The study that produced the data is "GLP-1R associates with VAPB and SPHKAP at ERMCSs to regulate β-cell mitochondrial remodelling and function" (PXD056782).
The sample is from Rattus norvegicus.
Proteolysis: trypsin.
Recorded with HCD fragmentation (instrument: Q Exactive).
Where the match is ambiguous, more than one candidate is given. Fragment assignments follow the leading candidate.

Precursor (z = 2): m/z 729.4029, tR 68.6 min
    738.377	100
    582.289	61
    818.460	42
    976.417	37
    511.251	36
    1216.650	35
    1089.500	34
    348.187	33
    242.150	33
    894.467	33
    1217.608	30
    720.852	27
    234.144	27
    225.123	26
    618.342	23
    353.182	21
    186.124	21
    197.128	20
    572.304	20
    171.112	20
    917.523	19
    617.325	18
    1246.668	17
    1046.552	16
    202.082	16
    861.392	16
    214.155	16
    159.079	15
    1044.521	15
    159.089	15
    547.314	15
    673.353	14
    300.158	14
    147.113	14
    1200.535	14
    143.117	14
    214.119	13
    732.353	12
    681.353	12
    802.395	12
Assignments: y1 147.113, a2 214.155, b2-NH3 225.123, y2 234.144, b2 242.150, y6 618.342, y8 818.460, b9-NH3 894.467, y9 917.523, y12 1216.650
Assignment: LQNGQVSLAAELSK
How sure: almost certain
Modifications: none
Molecular formula: C62H108N18O22
Calculated mass: 1456.7886 Da
Error: +1.8 ppm
Intensity explained: 27%
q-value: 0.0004
Observed mass: 1456.791 Da
Probable co-eluting peptide: QLQLDEDAELER/2 at m/z 729.86, with y5 617.325, y6 732.353, y7 861.392, y8 976.417, y9 1089.500